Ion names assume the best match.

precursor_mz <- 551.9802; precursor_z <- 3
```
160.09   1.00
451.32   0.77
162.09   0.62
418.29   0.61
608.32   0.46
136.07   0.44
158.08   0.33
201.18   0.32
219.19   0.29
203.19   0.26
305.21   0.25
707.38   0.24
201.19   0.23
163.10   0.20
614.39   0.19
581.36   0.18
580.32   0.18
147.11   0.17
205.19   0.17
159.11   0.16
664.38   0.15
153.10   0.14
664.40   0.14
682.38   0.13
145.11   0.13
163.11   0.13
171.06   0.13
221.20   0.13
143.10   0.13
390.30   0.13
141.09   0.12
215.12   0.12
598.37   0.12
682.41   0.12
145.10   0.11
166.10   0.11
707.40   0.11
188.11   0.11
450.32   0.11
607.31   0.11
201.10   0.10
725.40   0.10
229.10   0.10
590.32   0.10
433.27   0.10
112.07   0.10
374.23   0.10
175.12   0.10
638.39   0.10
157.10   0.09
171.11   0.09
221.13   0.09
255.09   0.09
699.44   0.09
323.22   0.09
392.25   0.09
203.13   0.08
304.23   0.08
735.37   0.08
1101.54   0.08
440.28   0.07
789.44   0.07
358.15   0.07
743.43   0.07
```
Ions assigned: 451.32 (y(1)), 699.44 (y(3)), 392.25 (b(1)), 608.32 (b(3)), 707.38 (b(4)), 581.36 (y(2)-NH3), 682.41 (y(3)-NH3), 590.32 (b(3)-H2O), 580.32 (a(3)), 305.21 (whole tag)
Match: [+304.2054]-SSEVFTTFK[+304.2054]
ID confidence: 0.95
Chemical formula: C62[13C]14H120N16[15N]2O22 | Theoretical neutral mass: 1652.9235 Da | Residues whose order the peaks leave open: S2-E3, F5-T6, T7-F8

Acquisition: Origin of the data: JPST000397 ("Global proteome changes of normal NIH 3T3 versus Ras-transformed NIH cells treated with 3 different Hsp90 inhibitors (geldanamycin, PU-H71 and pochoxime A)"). The sample was obtained from Mus musculus. The proteins had been digested by trypsin. Recorded on TripleTOF 5600.